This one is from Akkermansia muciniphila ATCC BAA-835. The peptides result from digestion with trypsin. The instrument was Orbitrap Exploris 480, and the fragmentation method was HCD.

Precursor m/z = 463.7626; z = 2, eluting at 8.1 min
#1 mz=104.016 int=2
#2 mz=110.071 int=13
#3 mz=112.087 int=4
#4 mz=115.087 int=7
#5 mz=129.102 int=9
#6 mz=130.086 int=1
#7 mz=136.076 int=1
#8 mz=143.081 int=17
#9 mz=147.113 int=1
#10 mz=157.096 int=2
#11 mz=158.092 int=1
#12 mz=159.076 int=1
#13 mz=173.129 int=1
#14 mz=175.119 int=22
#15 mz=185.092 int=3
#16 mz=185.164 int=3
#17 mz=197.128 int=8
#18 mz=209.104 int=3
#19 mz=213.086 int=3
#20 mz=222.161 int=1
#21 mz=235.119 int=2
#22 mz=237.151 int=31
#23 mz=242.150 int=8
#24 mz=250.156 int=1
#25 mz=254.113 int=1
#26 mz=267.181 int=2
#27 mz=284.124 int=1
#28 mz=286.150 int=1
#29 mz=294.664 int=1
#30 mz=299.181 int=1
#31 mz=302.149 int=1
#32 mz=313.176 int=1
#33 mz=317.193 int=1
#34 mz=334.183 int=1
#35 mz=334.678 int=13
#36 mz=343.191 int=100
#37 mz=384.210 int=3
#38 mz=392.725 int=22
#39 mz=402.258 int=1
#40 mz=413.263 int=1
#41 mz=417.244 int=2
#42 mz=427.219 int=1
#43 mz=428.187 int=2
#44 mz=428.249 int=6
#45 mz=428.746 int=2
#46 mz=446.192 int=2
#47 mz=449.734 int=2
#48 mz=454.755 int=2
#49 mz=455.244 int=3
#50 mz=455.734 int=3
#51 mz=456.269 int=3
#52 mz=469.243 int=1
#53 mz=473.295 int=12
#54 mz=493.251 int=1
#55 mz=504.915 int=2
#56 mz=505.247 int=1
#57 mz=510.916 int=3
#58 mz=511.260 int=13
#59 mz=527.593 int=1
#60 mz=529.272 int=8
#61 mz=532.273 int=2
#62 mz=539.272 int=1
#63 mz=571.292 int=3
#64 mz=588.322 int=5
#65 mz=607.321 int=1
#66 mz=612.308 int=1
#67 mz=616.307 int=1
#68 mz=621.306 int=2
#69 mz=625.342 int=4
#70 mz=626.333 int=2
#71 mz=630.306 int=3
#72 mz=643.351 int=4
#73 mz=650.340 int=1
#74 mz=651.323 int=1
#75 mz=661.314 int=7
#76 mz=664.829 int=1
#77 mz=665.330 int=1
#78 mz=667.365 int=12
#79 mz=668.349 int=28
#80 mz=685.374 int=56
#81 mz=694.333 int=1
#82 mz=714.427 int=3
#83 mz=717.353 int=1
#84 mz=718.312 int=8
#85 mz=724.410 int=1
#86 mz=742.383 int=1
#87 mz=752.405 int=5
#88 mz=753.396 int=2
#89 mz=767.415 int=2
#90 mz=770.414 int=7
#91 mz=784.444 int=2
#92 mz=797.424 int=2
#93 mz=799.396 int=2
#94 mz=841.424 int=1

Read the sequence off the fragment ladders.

Precursor (2+) at m/z 463.7626: neutral mass 925.511 Da.

y series read C-terminus first; origin at water plus a proton (19.018):
y1 175.119: +156.101 = R
y3 402.258: +227.139 = a mass that would fit A + R, or L/I + N, or Q + V
y4 473.295: +71.037 = A
y5 588.322: +115.027 = D
y6 685.374: +97.052 = P
y7 784.444: +99.070 = V
What is left from the last y ion to MH+: 142.07 = perhaps A + A

In the b series, reading runs from the N-terminus and begins at a proton (1.007):
b2 143.081: +142.074 = perhaps A + A
b3 242.150: +99.069 = V
b ion 752.405: +510.255 = an open gap
The gap from the last b ion to the whole peptide (MH+, less water) is 156.10, which corresponds to R

Partial sequence: [gap 142.074]VPDA[gap 227.139]R.

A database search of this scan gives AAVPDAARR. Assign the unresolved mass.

- AA: calculated 142.074, observed 142.074
- AR: calculated 227.138, observed 227.139
Calculated mass 925.509 Da; observed 925.511 Da.

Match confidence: firm, 99%
Marked peaks:
112.087  immonium R-NH3
115.087  a2
143.081  b2
158.092  y1-NH3
175.119  y1
185.092  int(PD-CO)
197.128  int(VP)
213.086  int(PD)
237.151  y4 2+
242.150  b3
284.124  int(PDA)
286.150  y5-NH3 2+
294.664  y5 2+
299.181  int(AAR)
334.183  y6-H2O 2+
334.678  y6-NH3 2+
343.191  y6 2+
384.210  y7-NH3 2+
392.725  y7 2+
402.258  y3
454.755  precursor-H2O 2+
455.244  precursor-NH3 2+
456.269  y4-NH3
473.295  y4
511.260  int(PDAAR)
571.292  y5-NH3
588.322  y5
667.365  y6-H2O
668.349  y6-NH3
685.374  y6
724.410  a8
752.405  b8
767.415  y7-NH3
784.444  y7